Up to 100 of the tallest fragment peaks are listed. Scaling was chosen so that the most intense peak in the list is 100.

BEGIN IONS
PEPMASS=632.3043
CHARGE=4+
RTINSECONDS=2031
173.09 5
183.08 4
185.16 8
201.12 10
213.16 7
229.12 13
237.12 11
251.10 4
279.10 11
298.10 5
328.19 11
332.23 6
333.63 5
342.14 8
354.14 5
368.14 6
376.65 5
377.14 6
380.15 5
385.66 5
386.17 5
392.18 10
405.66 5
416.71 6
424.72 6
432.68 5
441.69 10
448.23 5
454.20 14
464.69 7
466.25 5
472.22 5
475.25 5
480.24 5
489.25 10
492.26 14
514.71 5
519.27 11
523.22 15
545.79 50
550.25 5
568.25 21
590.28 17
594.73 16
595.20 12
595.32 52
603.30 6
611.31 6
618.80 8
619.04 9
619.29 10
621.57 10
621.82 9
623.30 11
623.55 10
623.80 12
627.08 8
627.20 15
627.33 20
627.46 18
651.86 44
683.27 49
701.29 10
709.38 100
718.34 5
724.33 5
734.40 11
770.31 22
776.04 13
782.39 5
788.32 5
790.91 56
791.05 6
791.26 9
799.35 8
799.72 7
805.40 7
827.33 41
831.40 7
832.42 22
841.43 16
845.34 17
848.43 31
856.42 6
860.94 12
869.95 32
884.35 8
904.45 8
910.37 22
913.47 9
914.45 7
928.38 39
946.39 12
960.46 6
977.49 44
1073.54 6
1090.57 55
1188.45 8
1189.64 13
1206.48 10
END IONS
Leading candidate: EADRNDSGTYDLVLENK[+114.0429]C[+57.0215]GKK
Probability: 98%
Elemental formula: C103H168N32O40S; Calculated mass: 2525.1816 Da; Error: +2.6 ppm; Explained intensity: 71%; Precursor neutral mass: 2525.188 Da; Order taken from the database: D3-R4, N5-D6, G19-K21
Peak labels:
mz,ion
332.23,y3
492.26,y4
734.40,y5
848.43,y6
424.72,y6++
977.49,y7
489.25,y7++
1090.57,y8
545.79,y8++
1189.64,y9
595.32,y9++
651.86,y10++
709.38,y11++
790.91,y12++
841.43,y13++
869.95,y14++
913.47,y15++
776.04,y19+++
799.72,y20+++
472.22,b4
701.29,b6
788.32,b7
845.34,b8
946.39,b9
960.46,y7-NH3
480.24,y7-H2O++
1073.54,y8-NH3
782.39,y12-NH3++
832.42,y13-H2O++
860.94,y14-H2O++
904.45,y15-H2O++
183.08,b2-H2O
298.10,b3-H2O
454.20,b4-H2O
568.25,b5-H2O
683.27,b6-H2O
342.14,b6-H2O++
770.31,b7-H2O
385.66,b7-H2O++
827.33,b8-H2O
928.38,b9-H2O
464.69,b9-H2O++
1206.48,b11-H2O
173.09,a2
185.16,internal LV-CO
201.12,internal DL-CO
213.16,internal LV
229.12,internal DL
251.10,internal YD-CO
279.10,internal YD
328.19,internal DLV
380.15,internal TYD
392.18,internal YDL

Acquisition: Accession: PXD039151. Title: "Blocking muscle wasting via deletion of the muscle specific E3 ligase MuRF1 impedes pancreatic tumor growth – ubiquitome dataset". Sample origin: Mus musculus. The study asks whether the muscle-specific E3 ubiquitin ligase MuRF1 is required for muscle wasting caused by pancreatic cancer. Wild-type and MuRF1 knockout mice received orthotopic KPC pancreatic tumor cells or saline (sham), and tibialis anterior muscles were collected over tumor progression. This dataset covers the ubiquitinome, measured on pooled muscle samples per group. The sample: material: tibialis anterior muscle (pooled); extract: diGly (K-ε-GG) ubiquitin remnant peptide enrichment. Digested with trypsin. Instrument = Orbitrap Fusion Lumos; fragmentation = HCD.